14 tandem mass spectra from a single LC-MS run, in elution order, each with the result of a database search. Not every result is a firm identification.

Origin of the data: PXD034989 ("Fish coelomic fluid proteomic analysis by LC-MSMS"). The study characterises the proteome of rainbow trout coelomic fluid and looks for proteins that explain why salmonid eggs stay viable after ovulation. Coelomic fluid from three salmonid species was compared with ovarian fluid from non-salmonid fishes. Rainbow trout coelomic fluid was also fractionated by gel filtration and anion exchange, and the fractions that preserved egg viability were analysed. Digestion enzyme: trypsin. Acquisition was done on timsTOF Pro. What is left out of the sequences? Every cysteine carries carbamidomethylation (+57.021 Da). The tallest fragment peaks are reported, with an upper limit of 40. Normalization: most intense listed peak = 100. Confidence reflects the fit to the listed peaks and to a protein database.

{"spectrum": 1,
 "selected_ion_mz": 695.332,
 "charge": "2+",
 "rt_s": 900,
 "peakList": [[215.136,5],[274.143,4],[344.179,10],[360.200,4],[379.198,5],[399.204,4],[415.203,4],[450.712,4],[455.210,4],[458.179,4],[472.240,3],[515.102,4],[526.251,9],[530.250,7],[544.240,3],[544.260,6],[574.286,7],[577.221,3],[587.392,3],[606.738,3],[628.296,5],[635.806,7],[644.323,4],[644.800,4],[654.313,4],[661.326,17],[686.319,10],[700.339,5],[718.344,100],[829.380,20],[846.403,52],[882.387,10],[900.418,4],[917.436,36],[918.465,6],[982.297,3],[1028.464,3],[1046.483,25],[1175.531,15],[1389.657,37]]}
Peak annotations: 360.20 = y3; 574.29 = y5; 661.33 = y6; 718.34 = y7; 846.40 = y8; 917.44 = y9; 1046.48 = y10; 1175.53 = y11; 644.80 = y12^2; 215.14 = b2; 344.18 = b3; 544.26 = b5; 700.34 = y7-18; 829.38 = y8-17; 900.42 = y9-17; 450.71 = y9-17^2; 1028.46 = y10-18; 635.81 = y12-18^2; 455.21 = b4-18; 526.25 = b5-18; 654.31 = b6-18; 686.32 = parent-18^2; 1389.66 = parent
First choice: TLEEAQGSDVQGR [high]

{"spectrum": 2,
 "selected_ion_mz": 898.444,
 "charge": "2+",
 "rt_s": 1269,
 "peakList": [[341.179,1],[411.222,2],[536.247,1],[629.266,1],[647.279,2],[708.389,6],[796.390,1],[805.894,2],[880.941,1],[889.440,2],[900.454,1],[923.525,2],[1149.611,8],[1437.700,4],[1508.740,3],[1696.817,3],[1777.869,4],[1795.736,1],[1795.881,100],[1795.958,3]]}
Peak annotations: 411.22 = y3; 708.39 = y6; 923.53 = y8; 1149.61 = y10; 1437.70 = y12; 1508.74 = y13; 1696.82 = y15; 647.28 = b6; 796.39 = y14-18^2; 341.18 = b4-18; 629.27 = b6-18; 536.25 = b10-17^2; 889.44 = parent-18^2; 1795.88 = parent
First choice: VSTACQPESKPSIYTK [fairly high]

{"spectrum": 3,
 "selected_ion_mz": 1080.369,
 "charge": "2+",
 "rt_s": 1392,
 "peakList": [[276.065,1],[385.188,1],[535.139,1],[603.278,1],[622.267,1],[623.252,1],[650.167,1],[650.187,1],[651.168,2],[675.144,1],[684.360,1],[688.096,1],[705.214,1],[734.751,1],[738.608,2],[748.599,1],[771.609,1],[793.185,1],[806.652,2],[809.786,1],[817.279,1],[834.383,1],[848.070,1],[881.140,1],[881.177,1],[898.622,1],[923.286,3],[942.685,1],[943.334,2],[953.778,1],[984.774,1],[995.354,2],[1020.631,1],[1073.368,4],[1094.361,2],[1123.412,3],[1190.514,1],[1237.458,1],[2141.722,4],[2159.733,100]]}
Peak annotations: 995.35 = y8; 1123.41 = y10; 1237.46 = y11; 276.07 = b2; 535.14 = b5; 650.17 = b6; 923.29 = b8; 1094.36 = b10; 2159.73 = parent
First choice: CDGDSDCLNGADEEGCEEK [fairly high]

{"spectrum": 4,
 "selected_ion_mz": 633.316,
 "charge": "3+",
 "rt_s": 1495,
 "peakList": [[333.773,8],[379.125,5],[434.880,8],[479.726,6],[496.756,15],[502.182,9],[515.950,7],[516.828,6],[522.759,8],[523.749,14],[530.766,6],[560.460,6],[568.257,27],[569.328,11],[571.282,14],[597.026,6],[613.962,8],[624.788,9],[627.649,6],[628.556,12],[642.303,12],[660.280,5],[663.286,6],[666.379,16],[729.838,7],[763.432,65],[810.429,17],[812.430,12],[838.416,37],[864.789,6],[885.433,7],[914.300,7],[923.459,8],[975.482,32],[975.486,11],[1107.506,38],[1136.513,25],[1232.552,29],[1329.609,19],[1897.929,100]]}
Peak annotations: 569.33 = y5; 666.38 = y6; 763.43 = y7; 923.46 = y8; 530.77 = y9^2; 642.30 = b5; 838.42 = b7; 975.48 = b8; 568.26 = b9^2; 1232.55 = b10; 1329.61 = b11; 479.73 = b8-17^2; 810.43 = a7; 627.65 = parent-17^3; 1897.93 = parent
First choice: RPVCEPVHCPPPPEVK [fairly high]

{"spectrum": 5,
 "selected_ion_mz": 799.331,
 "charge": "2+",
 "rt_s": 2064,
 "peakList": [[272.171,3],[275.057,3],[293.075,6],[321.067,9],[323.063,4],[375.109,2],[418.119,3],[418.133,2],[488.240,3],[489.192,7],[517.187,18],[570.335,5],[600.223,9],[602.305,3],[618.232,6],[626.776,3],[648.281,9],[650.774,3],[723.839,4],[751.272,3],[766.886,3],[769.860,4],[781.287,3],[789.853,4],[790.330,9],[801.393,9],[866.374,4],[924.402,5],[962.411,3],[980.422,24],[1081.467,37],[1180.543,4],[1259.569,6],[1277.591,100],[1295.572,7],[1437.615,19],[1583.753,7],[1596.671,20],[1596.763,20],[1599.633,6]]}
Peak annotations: 272.17 = y2; 488.24 = y4; 648.28 = y5; 866.37 = y7; 980.42 = y9; 1081.47 = y10; 1180.54 = y11; 1277.59 = y12; 1437.62 = y13; 321.07 = b2; 418.12 = b3; 517.19 = b4; 618.23 = b5; 962.41 = y9-18; 1259.57 = y12-18; 600.22 = b5-18; 293.08 = a2; 489.19 = a4; 790.33 = parent-18^2
First choice: CCPVTGGFACSEPR [high]

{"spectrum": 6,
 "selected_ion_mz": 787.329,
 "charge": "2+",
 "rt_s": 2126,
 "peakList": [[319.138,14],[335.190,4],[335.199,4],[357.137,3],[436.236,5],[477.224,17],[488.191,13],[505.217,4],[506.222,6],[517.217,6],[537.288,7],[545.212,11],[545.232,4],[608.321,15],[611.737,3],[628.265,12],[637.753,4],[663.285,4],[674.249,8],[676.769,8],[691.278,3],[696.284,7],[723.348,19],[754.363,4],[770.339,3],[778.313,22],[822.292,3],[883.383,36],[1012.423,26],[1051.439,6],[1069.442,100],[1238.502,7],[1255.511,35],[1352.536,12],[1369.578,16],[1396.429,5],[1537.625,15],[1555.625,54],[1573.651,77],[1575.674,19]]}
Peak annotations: 335.19 = y3; 436.24 = y4; 537.29 = y5; 608.32 = y6; 723.35 = y7; 883.38 = y8; 1012.42 = y9; 1069.44 = y10; 1255.51 = y11; 628.27 = y11^2; 1369.58 = y12; 319.14 = b3; 505.22 = b4; 691.28 = b6; 1051.44 = y10-18; 1238.50 = y11-17; 1352.54 = y12-17; 676.77 = y12-17^2; 488.19 = b4-17; 545.21 = b5-17; 674.25 = b6-17; 477.22 = a4; 663.29 = a6; 778.31 = parent-18^2; 1573.65 = parent
First choice: FGNWGECDATTSTK [high]

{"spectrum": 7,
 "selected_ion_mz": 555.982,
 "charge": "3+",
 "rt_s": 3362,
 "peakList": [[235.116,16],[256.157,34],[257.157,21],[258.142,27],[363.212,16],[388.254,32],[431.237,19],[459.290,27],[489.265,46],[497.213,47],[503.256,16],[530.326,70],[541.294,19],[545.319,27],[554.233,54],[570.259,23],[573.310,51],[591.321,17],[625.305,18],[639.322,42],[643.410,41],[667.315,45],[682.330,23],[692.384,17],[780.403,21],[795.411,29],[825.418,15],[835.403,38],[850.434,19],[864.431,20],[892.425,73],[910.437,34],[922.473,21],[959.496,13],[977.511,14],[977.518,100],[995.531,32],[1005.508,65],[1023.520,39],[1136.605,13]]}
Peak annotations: 388.25 = y3; 459.29 = y4; 530.33 = y5; 643.41 = y6; 591.32 = b5; 910.44 = b8; 1023.52 = b9; 1136.61 = b10; 258.14 = y2-17; 257.16 = y5-17^2; 573.31 = b5-18; 835.40 = b7-18; 892.43 = b8-18; 1005.51 = b9-18; 503.26 = b9-18^2; 995.53 = a9; 235.12 = internal PH; 363.21 = internal KPH; 497.21 = internal PHFD; 554.23 = internal PHFDG; 667.32 = internal PHFDGI
First choice: EVKPHFDGIIAAIQK [fairly high]

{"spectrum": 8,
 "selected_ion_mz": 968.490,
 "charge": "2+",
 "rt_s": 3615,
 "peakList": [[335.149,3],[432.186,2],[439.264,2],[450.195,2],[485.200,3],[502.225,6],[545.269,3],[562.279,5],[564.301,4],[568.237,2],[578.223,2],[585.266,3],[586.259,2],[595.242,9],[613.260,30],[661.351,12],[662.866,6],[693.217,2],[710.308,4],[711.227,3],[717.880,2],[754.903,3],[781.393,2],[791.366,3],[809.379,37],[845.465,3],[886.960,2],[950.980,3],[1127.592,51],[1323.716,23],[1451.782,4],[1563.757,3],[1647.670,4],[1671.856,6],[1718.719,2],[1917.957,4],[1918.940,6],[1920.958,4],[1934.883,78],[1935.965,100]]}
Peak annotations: 335.15 = y2; 562.28 = y4; 661.35 = y5; 845.47 = y7; 1127.59 = y10; 564.30 = y10^2; 1323.72 = y12; 1451.78 = y13; 754.90 = y14^2; 1671.86 = y15; 886.96 = y16^2; 485.20 = b4; 613.26 = b5; 710.31 = b6; 809.38 = b7; 717.88 = y13-17^2; 595.24 = b5-18; 791.37 = b7-18; 585.27 = a5; 1935.97 = parent; 450.20 = internal TYGQ
First choice: YTYGQPVPGQALVQVCR [high]

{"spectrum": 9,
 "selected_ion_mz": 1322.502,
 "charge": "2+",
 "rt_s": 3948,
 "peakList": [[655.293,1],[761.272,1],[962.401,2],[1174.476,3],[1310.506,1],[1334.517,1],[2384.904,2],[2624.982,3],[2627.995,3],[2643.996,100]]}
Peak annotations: 655.29 = y5; 962.40 = y8; 1174.48 = y10; 1334.52 = y11; 2384.90 = y20; 761.27 = b7; 1310.51 = b11; 2644.00 = parent
First choice: CVVDDGDFECICPDGYSGQYCK [fairly high]

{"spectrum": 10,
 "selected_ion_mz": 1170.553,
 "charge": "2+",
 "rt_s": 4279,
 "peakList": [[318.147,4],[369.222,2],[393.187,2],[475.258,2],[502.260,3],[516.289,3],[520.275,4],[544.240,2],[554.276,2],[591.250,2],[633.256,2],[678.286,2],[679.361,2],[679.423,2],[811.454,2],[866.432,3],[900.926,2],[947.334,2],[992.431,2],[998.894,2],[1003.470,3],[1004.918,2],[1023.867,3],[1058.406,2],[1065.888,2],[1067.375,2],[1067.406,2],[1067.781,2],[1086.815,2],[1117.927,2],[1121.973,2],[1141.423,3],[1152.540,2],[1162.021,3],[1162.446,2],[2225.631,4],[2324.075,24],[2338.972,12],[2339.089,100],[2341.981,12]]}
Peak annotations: 369.22 = y3; 516.29 = y4; 679.36 = y5; 520.28 = b5; 318.15 = b3-18; 502.26 = b5-18; 1162.02 = parent-17^2
First choice: YTALAYGGGGAVDGGTSYYFPPR [low]

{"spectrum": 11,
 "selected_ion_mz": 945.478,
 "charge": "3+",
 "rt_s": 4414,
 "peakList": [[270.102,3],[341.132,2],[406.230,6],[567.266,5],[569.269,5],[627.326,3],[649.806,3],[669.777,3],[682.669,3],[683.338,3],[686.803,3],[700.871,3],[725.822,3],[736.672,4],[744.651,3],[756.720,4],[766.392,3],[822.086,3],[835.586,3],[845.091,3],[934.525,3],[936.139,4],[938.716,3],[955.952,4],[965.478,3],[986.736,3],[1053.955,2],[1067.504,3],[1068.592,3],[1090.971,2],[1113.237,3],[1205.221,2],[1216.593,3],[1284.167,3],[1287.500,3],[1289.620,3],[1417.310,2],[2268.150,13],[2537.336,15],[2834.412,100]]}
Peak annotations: 406.23 = y4; 2268.15 = y21; 2537.34 = y24; 567.27 = b5; 965.48 = b17^2; 270.10 = a2; 2834.41 = parent
First choice: HCVAVPTCSSELLKPIHDIAAEATSK [low]

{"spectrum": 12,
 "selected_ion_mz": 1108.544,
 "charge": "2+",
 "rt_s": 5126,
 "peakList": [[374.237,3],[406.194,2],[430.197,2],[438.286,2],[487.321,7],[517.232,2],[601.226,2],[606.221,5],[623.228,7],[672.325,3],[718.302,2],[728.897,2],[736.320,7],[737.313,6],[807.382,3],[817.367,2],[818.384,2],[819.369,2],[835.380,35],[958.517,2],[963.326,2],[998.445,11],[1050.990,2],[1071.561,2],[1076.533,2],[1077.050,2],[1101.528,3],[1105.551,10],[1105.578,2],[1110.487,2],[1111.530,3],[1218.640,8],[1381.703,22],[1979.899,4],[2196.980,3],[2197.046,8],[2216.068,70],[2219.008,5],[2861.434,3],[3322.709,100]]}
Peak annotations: 374.24 = y3; 487.32 = y4; 958.52 = y8; 1105.55 = y9; 1218.64 = y10; 1381.70 = y11; 623.23 = b6; 736.32 = b7; 835.38 = b8; 998.45 = b9; 1111.53 = b10; 718.30 = b7-18; 817.37 = b8-18; 807.38 = a8; 1076.53 = parent-64^2; 2216.07 = parent; 406.19 = internal YEL
First choice: SGGEYELVYIM(+15.99)NEDILNLK [fairly high]

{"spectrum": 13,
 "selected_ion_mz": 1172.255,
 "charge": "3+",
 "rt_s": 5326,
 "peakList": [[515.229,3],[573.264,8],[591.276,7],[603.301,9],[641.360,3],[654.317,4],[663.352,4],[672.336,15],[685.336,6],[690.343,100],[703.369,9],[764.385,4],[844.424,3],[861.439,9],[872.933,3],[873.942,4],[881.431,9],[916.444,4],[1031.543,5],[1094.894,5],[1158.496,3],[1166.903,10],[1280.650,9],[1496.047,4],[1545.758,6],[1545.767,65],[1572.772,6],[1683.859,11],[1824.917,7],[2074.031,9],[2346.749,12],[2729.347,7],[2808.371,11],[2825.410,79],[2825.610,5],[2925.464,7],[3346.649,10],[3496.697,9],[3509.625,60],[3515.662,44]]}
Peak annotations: 703.37 = y6; 861.44 = y8; 1031.54 = y10; 1545.77 = y15; 872.93 = y17^2; 916.44 = y18^2; 2825.41 = y27; 591.28 = b6; 690.34 = b7; 844.42 = b9; 1683.86 = b16; 764.39 = y15-18^2; 2808.37 = y27-17; 573.26 = b6-18; 672.34 = b7-18; 1824.92 = b18-17; 515.23 = internal PGSLC
First choice: FSPSTAVPGEENILQISAQPGSLCGLSAVDQSVR [fairly high]

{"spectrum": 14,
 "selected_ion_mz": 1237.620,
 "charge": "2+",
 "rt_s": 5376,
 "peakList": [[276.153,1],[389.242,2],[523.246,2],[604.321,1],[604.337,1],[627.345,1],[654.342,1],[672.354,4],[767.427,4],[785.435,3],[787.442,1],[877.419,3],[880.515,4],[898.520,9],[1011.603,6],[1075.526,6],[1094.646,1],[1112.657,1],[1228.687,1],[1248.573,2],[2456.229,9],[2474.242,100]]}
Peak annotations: 276.15 = y2; 389.24 = y3; 604.34 = y5; 877.42 = y8; 1075.53 = y10; 672.35 = b7; 785.44 = b8; 898.52 = b9; 1011.60 = b10; 1112.66 = b11; 654.34 = b7-18; 767.43 = b8-18; 880.52 = b9-18; 1094.65 = b11-18; 2474.24 = parent
First choice: EGTASILILLTDGDPTSGETNIEK [fairly high]